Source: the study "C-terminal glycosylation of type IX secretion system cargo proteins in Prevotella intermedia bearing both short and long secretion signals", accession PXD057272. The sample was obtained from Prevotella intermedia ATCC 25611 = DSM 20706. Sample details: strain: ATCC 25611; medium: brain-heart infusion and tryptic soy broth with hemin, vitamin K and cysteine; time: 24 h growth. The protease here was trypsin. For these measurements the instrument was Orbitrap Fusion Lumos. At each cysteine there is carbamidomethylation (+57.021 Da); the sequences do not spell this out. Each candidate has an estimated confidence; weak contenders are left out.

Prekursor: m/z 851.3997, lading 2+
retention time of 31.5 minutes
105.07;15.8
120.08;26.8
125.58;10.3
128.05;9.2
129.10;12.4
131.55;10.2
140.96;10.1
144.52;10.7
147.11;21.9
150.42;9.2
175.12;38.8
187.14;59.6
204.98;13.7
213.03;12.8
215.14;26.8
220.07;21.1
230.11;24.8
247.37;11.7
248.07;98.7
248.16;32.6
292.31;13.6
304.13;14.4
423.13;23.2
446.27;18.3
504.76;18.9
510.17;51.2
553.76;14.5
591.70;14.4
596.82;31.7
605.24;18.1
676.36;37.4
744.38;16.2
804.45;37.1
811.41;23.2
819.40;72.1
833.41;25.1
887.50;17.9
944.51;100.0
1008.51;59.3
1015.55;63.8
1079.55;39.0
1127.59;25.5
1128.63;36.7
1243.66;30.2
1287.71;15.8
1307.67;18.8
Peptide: SCFDLAGM[+15.9949]KTELSAR - 99%
PTMs: oxidation on M8 | Explained intensity: 65% | Backbone bonds with an ion: 9 of 14 | Precursor neutral mass: 1700.785 Da | Residues the ladder does not order: S1-C2, G7-M8, T10-E11, L12-A14
Interpreted peaks: 175.12 -> y1, 446.27 -> y4, 676.36 -> y6, 804.45 -> y7, 1008.51 -> y9, 504.76 -> y9^2+, 1079.55 -> y10, 596.82 -> y11^2+, 1307.67 -> y12, 248.07 -> b2, 510.17 -> b4, 887.50 -> y8-CH4SO, 944.51 -> y9-CH4SO, 1015.55 -> y10-CH4SO, 1128.63 -> y11-CH4SO, 1243.66 -> y12-CH4SO, 605.24 -> b5-H2O, 220.07 -> a2, 819.40 -> precursor-CH4SO^2+, 423.13 -> internal CFD, 120.08 -> Imm-F